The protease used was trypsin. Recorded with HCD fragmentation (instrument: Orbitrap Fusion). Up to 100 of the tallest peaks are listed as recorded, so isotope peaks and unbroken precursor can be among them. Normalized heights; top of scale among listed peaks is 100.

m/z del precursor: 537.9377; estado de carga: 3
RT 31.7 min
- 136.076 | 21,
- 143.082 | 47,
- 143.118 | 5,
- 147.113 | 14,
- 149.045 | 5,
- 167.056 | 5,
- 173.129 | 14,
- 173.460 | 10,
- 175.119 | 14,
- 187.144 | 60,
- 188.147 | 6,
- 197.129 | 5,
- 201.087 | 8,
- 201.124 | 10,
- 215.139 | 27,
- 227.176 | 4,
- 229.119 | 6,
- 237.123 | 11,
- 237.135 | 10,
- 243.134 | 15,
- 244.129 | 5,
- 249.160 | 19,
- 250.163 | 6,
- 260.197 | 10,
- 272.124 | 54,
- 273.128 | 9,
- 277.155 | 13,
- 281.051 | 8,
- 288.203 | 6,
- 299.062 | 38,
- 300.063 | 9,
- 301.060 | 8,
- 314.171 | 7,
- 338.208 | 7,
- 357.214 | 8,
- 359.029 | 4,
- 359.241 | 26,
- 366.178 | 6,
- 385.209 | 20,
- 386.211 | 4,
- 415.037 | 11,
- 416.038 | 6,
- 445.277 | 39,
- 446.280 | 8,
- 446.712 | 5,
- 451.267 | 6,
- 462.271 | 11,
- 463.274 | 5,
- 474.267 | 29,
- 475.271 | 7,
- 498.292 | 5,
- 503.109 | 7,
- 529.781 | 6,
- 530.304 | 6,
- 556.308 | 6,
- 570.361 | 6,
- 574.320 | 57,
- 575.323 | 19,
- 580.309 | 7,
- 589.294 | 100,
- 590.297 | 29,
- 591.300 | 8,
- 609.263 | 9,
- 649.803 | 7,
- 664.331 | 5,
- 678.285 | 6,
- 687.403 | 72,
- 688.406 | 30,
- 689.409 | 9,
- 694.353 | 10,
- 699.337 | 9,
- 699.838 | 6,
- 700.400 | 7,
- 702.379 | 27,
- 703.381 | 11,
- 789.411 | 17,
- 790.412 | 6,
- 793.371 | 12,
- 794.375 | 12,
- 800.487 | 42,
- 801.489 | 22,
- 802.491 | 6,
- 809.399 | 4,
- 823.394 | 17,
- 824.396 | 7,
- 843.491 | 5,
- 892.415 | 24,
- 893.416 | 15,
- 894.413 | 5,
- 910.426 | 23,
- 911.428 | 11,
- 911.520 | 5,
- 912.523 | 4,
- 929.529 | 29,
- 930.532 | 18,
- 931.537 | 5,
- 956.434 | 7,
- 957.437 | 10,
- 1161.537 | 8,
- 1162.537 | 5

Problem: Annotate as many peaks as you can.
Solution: 175.119 -> y1, 187.144 -> a2, 188.147 -> a2 isotope, 197.129 -> b2-H2O, 215.139 -> b2, 288.203 -> y2, 359.241 -> y3, 366.178 -> internal VHE, 446.712 -> b8-H2O++, 451.267 -> b4, 474.267 -> y4, 475.271 -> y4 isotope, 580.309 -> b5, 589.294 -> y5, 590.297 -> y5 isotope, 591.300 -> y5 2nd isotope, 649.803 -> y11++, 694.353 -> b6, 699.337 -> y12++, 699.838 -> y12++ isotope, 702.379 -> y6, 703.381 -> y6 isotope, 789.411 -> y7, 790.412 -> y7 isotope, 823.394 -> b7, 824.396 -> b7 isotope, 892.415 -> b8-H2O, 893.416 -> b8-H2O isotope, 894.413 -> b8-H2O 2nd isotope, 910.426 -> b8, 911.428 -> b8 isotope, 1161.537 -> y10, 1162.537 -> y10 isotope

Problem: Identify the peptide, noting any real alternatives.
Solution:
  TIVHENESIDDALR (confidence 99%)

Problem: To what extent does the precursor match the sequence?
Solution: The deviation from the calculated m/z of 537.9373 is +0.8 ppm.

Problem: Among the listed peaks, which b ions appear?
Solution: b2, b4, b5, b6, b7 and b8.